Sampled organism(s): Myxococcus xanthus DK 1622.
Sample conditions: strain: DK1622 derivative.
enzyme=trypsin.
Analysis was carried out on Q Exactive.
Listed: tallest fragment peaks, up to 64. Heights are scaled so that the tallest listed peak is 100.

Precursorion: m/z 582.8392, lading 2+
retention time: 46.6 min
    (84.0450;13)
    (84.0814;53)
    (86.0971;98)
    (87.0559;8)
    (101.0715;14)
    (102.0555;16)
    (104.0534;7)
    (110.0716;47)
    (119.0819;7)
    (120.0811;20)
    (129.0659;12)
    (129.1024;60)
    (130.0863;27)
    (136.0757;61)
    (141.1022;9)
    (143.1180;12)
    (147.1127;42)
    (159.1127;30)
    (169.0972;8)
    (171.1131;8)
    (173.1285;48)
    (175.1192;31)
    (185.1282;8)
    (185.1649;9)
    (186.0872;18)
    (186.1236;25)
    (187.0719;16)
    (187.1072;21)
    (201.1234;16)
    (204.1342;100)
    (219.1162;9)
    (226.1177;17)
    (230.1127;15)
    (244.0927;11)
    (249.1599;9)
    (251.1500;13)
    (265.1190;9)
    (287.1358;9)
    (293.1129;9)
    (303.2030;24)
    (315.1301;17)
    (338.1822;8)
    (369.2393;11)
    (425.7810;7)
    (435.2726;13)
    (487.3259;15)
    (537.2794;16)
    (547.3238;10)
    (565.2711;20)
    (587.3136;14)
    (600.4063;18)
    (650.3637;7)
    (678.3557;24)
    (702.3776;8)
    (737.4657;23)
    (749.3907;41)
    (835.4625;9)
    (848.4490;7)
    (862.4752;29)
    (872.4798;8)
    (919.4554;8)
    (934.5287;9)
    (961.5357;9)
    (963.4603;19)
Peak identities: 84.05 [immonium E-H2O], 84.08 [immonium K-NH3], 86.10 [immonium L/I], 101.07 [a2], 102.06 [immonium E], 110.07 [immonium H], 129.07 [b2], 129.10 [y1-H2O], 130.09 [y1-NH3], 147.11 [y1], 185.13 [int(IA)], 186.09 [b3], 186.12 [y2-H2O], 187.07 [int(GE)], 187.11 [y2-NH3], 204.13 [y2], 244.09 [int(GGE)], 251.15 [int(LH)], 287.14 [a4], 303.20 [y3], 315.13 [b4], 369.24 [y7^2+], 425.78 [y8^2+], 435.27 [int(LHIA)], 487.33 [y5], 537.28 [a6], 547.32 [y11^2+], 565.27 [b6], 600.41 [y6], 650.36 [a7], 678.36 [b7], 737.47 [y7], 749.39 [b8], 862.48 [b9], 961.54 [b10]
Peptide call: AGGELHIALVGK, 99%
Precursor mass error: -2.1 ppm
Bonds covered: 11 of 11
From protein: Electron transfer flavoprotein subunit alpha (etfA, Q1CZW7)
Species: Myxococcus xanthus
Precursor neutral mass: 1163.664 Da
Order taken from the database: none